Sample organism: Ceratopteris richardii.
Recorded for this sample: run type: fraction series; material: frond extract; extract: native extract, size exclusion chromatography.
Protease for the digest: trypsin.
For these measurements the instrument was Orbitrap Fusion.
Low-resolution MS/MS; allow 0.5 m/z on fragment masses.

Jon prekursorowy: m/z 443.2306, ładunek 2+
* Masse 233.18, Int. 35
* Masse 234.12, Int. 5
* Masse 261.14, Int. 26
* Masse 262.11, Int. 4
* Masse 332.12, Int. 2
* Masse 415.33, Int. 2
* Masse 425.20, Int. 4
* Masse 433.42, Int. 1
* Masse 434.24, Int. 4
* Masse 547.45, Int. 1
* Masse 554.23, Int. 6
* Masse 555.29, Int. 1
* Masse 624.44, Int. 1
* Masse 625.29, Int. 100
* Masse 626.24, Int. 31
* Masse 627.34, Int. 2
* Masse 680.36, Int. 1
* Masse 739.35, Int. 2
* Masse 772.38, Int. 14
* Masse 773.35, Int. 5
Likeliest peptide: LFAEFMK
Confidence: secure, 99%
Alternative assignments: n/a
Mods: none
Chemical formula: C43H64N8O10S
Calculated mass: 884.4466 Da
Precursor error: +0.0 ppm
Bond coverage: 5 of 6
Observed mass: 884.447 Da
Residues the ladder does not order: F5-M6
Explained peaks:
  425.20 y3
  554.23 y4
  625.29 y5
  772.38 y6
  261.14 b2
  332.12 b3
  739.35 b6
  233.18 a2
  434.24 parent-H2O²⁺
  555.29 y4 isotope
  626.24 y5 isotope
  773.35 y6 isotope